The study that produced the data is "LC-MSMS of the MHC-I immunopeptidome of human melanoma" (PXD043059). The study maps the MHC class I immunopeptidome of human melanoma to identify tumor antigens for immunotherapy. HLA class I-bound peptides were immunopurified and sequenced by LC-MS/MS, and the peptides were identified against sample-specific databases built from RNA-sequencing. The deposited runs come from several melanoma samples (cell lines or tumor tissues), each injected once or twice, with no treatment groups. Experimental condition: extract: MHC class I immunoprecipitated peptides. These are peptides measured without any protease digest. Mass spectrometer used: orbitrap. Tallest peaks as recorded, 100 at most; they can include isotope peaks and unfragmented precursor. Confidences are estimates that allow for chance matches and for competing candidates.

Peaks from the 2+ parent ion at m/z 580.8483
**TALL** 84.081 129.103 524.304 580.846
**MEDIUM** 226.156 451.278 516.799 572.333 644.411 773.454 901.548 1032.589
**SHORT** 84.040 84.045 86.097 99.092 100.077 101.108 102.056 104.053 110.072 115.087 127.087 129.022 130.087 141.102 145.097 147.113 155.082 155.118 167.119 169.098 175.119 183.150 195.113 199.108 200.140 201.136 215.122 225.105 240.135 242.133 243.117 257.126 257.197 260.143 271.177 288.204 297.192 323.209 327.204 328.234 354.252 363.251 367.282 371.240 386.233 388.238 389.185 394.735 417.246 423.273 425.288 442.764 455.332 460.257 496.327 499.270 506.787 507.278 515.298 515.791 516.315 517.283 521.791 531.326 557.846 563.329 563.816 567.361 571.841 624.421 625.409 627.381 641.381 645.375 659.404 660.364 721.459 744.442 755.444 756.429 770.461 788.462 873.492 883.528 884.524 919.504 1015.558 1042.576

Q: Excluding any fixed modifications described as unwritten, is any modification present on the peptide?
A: No, none to report.

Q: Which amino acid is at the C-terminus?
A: Leucine or isoleucine, written L/I.

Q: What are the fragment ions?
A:
* 288.20 = y2
* 417.25 = y3
* 516.32 = y4
* 644.41 = y5
* 773.45 = y6
* 901.55 = y7
* 451.28 = y7^2
* 1032.59 = y8
* 516.80 = y8^2
* 260.14 = b2
* 388.24 = b3
* 517.28 = b4
* 645.38 = b5
* 744.44 = b6
* 873.49 = b7
* 515.30 = b8^2
* 271.18 = y2-NH3
* 627.38 = y5-NH3
* 755.44 = y6-H2O
* 756.43 = y6-NH3
* 884.52 = y7-NH3
* 442.76 = y7-NH3^2
* 1015.56 = y8-NH3
* 242.13 = b2-H2O
* 243.12 = b2-NH3
* 499.27 = b4-H2O
* 506.79 = b8-NH3^2
* 101.11 = a1
* 571.84 = p-H2O^2
* 572.33 = p-NH3^2
* 580.85 = p^2
* 389.19 = int(MKE)
* 84.05 = imm E-H2O
* 84.08 = imm K-NH3
* 86.10 = imm L/I
* 102.06 = imm E
* 104.05 = imm M

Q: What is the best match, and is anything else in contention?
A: KMKEKVERI [near certain, 99%]

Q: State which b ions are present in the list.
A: b2, b3, b4, b5, b6, b7 and b8.

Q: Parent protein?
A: T-complex protein 1 subunit beta (CCT2, P78371), residues 274 to 282.

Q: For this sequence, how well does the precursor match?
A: Since the calculated m/z is 580.8446, the error works out to +6.3 ppm.

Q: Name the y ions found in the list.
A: y2, y3, y4, y5, y6, y7 and y8.